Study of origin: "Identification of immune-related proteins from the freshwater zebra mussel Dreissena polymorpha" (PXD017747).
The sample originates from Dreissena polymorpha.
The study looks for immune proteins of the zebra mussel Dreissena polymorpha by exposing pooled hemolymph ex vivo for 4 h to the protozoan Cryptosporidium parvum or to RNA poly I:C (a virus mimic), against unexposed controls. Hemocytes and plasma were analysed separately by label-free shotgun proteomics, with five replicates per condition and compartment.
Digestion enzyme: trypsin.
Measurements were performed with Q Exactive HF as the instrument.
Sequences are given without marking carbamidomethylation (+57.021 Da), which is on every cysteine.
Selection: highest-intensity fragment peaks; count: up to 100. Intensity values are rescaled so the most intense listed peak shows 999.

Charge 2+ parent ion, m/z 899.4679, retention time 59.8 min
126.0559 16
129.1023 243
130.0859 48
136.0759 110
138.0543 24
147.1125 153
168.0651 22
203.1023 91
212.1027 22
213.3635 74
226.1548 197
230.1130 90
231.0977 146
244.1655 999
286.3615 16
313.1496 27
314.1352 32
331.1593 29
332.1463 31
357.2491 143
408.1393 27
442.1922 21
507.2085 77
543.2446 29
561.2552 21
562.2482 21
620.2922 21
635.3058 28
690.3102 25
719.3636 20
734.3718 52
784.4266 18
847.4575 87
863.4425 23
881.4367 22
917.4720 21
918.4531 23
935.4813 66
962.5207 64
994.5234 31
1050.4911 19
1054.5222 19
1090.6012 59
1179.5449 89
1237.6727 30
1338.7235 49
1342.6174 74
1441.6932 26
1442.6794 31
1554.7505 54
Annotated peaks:
- 244.1655: y2
- 129.1023: y1-H2O
- 226.1548: y2-H2O
- 147.1125: y1
- 231.0977: b2
- 357.2491: y3
- 136.0759: imm. Y
- 203.1023: a2
- 230.1130: internal TQ
- 1179.5449: b10
- 507.2085: internal VDEY
- 1342.6174: b11
- 935.4813: b8
- 962.5207: y8
- 1090.6012: y9
- 1554.7505: b13
- 1338.7235: y11
- 130.0859: y1-NH3
- 314.1352: b3-H2O
- 332.1463: b3
- 1237.6727: y10
- 543.2446: b5-H2O
- 331.1593: internal TQT
- 313.1496: internal TQT-H2O
- 408.1393: internal DEY
- 1441.6932: b12
- 690.3102: b6-H2O
- 918.4531: b8-NH3
- 863.4425: y7
- 212.1027: internal TQ-H2O
- 442.1922: b4-H2O
- 917.4720: b8-H2O
- 561.2552: b5
- 1050.4911: b9
- 784.4266: y13^2
Assignment: TETQTFKVDEYVLPK (prob. 99%)
PTMs: none; Monoisotopic mass: 1796.9196 Da; Precursor error: +0.9 ppm; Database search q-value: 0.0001; Protein match: Alpha-2-macroglobulin (DPMN_107739, A0A9D4K7I7); Location: 232-246; Observed mass: 1796.921 Da; Order taken from the database: T1-E2